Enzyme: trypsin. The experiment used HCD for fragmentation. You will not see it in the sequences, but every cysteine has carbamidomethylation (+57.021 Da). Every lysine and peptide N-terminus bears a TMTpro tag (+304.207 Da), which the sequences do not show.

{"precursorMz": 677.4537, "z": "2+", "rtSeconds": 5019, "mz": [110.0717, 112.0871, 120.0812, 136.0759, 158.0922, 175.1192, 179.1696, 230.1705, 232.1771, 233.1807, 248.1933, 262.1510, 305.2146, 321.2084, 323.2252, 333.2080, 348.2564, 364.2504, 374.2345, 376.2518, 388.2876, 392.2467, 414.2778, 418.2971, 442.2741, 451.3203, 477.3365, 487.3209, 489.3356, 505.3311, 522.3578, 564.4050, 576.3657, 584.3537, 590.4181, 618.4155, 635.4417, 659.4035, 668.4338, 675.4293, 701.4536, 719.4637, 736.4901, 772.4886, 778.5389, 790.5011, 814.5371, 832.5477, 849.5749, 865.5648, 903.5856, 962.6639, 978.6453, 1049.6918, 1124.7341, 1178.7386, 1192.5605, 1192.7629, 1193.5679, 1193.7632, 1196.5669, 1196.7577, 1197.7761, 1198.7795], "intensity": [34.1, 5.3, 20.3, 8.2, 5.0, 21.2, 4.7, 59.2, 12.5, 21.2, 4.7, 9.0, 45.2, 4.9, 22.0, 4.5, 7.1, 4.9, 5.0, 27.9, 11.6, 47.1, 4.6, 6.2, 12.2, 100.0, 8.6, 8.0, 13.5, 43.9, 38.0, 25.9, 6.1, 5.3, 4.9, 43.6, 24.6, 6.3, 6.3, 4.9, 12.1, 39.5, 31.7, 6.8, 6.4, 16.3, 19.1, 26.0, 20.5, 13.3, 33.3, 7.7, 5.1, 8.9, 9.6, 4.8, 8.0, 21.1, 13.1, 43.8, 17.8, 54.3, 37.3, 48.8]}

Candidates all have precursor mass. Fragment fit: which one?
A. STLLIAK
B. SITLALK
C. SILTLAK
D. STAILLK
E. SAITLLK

The answer is C. b and y ions matched: 8 for A, 10 for B, 12 for C, 6 for D and 8 for E.

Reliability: very strong, 99%
Matched peaks: 305.21 cleaved tag | 364.25 a1 | 392.25 b1 | 451.32 y1 | 477.34 a2 | 487.32 b2-H2O | 505.33 b2 | 522.36 y2 | 590.42 a3 | 618.42 b3 | 635.44 y3 | 701.45 b4-H2O | 719.46 b4 | 736.49 y4 | 814.54 b5-H2O | 832.55 b5 | 849.57 y5 | 903.59 b6 | 962.66 y6